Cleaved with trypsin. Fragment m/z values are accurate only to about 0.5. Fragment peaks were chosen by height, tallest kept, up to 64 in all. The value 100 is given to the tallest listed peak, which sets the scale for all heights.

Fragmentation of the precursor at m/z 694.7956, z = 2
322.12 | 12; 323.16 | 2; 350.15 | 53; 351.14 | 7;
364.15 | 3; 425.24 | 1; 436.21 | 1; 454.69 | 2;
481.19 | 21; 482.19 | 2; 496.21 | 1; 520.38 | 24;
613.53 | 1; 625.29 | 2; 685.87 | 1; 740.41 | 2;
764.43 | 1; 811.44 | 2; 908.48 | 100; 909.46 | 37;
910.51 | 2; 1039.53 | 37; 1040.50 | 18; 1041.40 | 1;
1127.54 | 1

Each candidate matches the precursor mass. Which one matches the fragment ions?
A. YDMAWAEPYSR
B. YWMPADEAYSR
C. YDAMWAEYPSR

B = YWMPADEAYSR. How many b and y ions match? 6 for A, 14 for B and 8 for C.

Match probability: 0.99
Explained peaks: [(322.12, "a2"), (350.15, "b2"), (351.14, "b2 isotope"), (425.24, "y3"), (481.19, "b3"), (482.19, "b3 isotope"), (520.38, "y9^2+"), (625.29, "y5"), (764.43, "b6"), (908.48, "y8"), (909.46, "y8 isotope"), (1039.53, "y9"), (1040.50, "y9 isotope"), (1127.54, "b9")]